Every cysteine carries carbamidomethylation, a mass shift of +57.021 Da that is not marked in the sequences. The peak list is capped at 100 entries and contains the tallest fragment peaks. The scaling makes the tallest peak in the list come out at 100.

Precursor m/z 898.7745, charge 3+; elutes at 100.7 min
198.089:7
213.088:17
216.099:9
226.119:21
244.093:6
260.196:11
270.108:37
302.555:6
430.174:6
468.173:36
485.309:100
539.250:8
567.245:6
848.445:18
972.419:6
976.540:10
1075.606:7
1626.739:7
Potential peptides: {"QSGPDVYDQWVTNEVKFTDPQIK": "90%"}
PTMs: none; Precursor error: +1.6 ppm; Bonds covered: 6 of 22; Precursor neutral mass: 2693.302 Da
Fragment annotation: 198.089 is b2-H2O+, 213.088 is int. PD, 216.099 is b2+, 226.119 is int. PQ, 244.093 is int. DQ, 260.196 is y2+, 270.108 is int. GPD, 468.173 is b5-NH3+, 485.309 is y4+, 567.245 is b6-NH3+, 848.445 is y7+, 972.419 is b9-H2O+, 976.540 is y8+, 1075.606 is y9+

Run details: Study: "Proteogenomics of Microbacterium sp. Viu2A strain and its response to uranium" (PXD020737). The material is from Microbacterium sp. Conditions of this sample: strain: Viu2A. Digested with trypsin. Instrument: Q Exactive HF.